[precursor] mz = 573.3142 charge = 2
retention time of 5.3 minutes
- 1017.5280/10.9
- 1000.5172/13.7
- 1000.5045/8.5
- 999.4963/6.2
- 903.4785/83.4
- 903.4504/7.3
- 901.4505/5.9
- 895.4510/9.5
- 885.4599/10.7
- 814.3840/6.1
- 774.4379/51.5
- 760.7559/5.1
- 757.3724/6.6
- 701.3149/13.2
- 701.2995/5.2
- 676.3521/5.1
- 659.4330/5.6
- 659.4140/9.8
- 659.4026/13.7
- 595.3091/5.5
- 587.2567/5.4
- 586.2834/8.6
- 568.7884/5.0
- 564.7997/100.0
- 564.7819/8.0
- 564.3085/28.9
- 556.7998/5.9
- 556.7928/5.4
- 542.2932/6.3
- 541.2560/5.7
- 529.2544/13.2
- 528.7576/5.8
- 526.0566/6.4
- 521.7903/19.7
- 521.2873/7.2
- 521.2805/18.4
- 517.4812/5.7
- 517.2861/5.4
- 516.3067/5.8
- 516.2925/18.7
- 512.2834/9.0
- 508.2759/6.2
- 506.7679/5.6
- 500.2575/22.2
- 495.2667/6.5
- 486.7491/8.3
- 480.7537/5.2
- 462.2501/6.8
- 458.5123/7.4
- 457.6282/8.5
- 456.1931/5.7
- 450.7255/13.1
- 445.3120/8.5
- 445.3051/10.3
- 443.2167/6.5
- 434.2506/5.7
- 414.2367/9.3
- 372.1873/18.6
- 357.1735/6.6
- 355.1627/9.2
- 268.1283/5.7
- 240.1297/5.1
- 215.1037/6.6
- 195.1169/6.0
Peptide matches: {"NKEDVDKAVK": "very high"}
Calculated monoisotopic mass: 1144.6088 Da; Precursor mass error: +4.4 ppm; Bonds covered: 8 of 9; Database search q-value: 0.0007; Protein match: Aldehyde dehydrogenase, mitochondrial (Aldh2, P47738); Taxon: Mus musculus; Order taken from the database: K7-A8
Marked peaks:
internal-DV 215.1037
b3-NH3 355.1627
b3 372.1873
internal-VDKA 414.2367
y4 445.3120
b8++ 450.7255
b9++ 500.2575
y9++ 516.2925
parent-H2O++ 564.3085
parent-NH3++ 564.7997
b5 586.2834
y6 659.4140
b6 701.3149
y7 774.4379
y8-H2O 885.4599
y8 903.4785
b9 999.4963

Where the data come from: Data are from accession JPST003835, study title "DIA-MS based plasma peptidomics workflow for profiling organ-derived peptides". The sample originates from Mus musculus. Keep in mind that nobody digested this sample with a protease before measuring it. The spectra were recorded on timsTOF HT.